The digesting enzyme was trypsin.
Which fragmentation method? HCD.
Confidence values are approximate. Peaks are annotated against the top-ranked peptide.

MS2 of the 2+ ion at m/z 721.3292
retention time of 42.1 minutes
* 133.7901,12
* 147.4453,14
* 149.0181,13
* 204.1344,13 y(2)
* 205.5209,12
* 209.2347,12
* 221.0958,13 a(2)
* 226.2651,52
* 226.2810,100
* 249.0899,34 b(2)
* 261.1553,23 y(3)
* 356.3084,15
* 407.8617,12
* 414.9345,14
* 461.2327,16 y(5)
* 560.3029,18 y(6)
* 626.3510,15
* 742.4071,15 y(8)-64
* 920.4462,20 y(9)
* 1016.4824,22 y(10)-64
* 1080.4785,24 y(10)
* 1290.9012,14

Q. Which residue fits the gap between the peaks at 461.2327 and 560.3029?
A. Here the gap is 99.0702, a match for valine (V) with its residue mass of 99.0684.

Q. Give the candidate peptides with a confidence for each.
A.
1. M(ox)TIC(cam)NM(ox)VVEAGGK 99%